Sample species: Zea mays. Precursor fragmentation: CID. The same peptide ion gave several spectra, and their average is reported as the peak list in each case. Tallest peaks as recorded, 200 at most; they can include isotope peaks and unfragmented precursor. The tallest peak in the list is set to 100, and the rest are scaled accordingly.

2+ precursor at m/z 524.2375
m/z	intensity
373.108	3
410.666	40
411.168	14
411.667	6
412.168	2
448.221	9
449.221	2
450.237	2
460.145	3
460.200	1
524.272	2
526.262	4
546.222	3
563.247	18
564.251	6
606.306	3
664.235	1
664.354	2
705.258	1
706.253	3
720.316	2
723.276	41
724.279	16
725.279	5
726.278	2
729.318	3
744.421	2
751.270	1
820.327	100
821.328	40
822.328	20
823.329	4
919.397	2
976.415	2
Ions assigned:
448.221  y3
563.247  y4
723.276  y5
820.327  y6
410.666  y6^2
919.397  y7
460.200  y7^2
976.415  y8
546.222  y4-NH3
705.258  y5-H2O
706.253  y5-NH3
373.108  int(PC(cam)D)
460.145  int(PC(cam)DS)
411.168  y6^2 M+1
411.667  y6^2 M+2
412.168  y6^2 M+3
449.221  y3 M+1
564.251  y4 M+1
724.279  y5 M+1
725.279  y5 M+2
726.278  y5 M+3
821.328  y6 M+1
822.328  y6 M+2
823.329  y6 M+3
Match: AGVPC(cam)DSWR (99%)
Formula: C44H66N14O14S; Matched intensity: 94%